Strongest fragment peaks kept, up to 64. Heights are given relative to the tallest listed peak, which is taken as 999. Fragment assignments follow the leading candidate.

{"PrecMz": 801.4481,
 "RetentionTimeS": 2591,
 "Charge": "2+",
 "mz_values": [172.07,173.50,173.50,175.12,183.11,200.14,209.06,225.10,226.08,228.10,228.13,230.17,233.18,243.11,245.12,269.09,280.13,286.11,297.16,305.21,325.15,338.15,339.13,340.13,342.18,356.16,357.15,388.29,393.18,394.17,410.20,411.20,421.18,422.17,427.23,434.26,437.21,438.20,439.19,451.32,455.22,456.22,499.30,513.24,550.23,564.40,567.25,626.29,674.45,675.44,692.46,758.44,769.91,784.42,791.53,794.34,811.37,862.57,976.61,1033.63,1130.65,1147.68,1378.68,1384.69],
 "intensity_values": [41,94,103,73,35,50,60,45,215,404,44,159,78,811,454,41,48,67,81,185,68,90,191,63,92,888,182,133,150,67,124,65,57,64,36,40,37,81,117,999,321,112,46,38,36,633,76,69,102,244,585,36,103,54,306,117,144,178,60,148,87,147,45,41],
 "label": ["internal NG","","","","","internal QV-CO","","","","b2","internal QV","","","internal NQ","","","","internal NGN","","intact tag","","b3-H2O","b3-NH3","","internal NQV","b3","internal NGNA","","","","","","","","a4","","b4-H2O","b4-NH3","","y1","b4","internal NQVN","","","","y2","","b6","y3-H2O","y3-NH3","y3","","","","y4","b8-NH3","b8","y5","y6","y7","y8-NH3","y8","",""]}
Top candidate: (+42.01)-ANQVNGNAVQLK(+304.21) (prob. 99%)
Mods: acetylation on the N-terminus and a TMTpro tag on K12 | Molecular formula: C62[13C]7H117N19[15N]2O22 | Monoisotopic mass: 1600.8858 Da | Matched intensity: 72% | Backbone bonds with an ion: 10 of 11 | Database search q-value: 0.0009 | Measured neutral mass: 1600.882 Da | Residues whose order the peaks leave open: A1-N2

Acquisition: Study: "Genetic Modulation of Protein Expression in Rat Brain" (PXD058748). Sampled organism(s): Rattus norvegicus. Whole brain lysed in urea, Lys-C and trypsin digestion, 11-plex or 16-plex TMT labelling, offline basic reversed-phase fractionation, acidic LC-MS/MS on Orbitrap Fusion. The sample: material: whole brain. Cleaved with trypsin. Instrument used: Orbitrap Fusion. Fragmentation used: HCD.